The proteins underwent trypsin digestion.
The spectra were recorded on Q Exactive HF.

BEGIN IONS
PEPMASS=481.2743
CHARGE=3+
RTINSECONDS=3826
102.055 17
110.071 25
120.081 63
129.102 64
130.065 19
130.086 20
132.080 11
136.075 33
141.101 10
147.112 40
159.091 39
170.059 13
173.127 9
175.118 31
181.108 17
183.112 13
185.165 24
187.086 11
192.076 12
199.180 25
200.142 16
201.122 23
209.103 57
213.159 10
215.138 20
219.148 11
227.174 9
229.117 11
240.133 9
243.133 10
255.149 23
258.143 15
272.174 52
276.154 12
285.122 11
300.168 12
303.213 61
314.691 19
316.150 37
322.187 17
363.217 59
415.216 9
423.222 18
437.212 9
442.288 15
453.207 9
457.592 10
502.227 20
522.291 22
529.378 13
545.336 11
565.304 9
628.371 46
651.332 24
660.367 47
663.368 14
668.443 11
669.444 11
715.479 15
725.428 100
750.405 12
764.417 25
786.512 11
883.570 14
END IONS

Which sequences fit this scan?
AHLDKLLEFVEK
How sure: almost certain, 99%

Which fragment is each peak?
y1-H2O+ = 129.10; Imm-F = 120.08; b2+ = 209.10; y1+ = 147.11; y6+ = 764.42; Imm-H = 110.07; y5+ = 651.33; y4+ = 522.29; y1-NH3+ = 130.09; Imm-E = 102.06; b3+ = 322.19; a2+ = 181.11; y2-H2O+ = 258.14; y2+ = 276.15; y11+++ = 457.59; b5+ = 565.30; b4+ = 437.21